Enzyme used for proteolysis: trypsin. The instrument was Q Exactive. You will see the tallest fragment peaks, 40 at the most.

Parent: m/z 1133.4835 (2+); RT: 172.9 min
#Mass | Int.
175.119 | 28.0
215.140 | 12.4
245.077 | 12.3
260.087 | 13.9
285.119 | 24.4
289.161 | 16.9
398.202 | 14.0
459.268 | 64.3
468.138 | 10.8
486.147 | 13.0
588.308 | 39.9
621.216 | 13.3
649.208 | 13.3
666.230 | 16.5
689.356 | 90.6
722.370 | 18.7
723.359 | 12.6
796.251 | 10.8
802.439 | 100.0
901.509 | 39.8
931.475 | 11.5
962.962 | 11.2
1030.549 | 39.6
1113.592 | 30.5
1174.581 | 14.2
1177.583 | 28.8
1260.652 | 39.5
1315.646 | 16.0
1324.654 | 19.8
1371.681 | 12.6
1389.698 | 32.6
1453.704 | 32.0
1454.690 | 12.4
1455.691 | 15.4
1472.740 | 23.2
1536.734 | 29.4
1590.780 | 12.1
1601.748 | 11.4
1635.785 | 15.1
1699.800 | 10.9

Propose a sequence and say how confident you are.
SGDENYM[Oxidation]EFM[Oxidation]EVLTEGLNR (99%)

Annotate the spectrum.
* 175.119 = y1
* 289.161 = y2
* 459.268 = y4
* 588.308 = y5
* 689.356 = y6
* 802.439 = y7
* 901.509 = y8
* 1030.549 = y9
* 1177.583 = y10
* 1324.654 = y11
* 1453.704 = y12
* 260.087 = b3
* 666.230 = b6
* 1113.592 = y10-CH4SO
* 1260.652 = y11-CH4SO
* 1389.698 = y12-CH4SO
* 1536.734 = y13-CH4SO
* 1699.800 = y14-CH4SO
* 486.147 = b5-NH3
* 649.208 = b6-NH3
* 796.251 = b7-NH3
* 215.140 = LT internal
* 245.077 = DE internal

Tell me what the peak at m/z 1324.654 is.
The peak at m/z 1324.654 comes from y11, that is, the last 11 residues (FMEVLTEGLNR), charge 1+.

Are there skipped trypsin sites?
None present.

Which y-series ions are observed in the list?
y1, y2, y4, y5, y6, y7, y8, y9, y10, y11 and y12.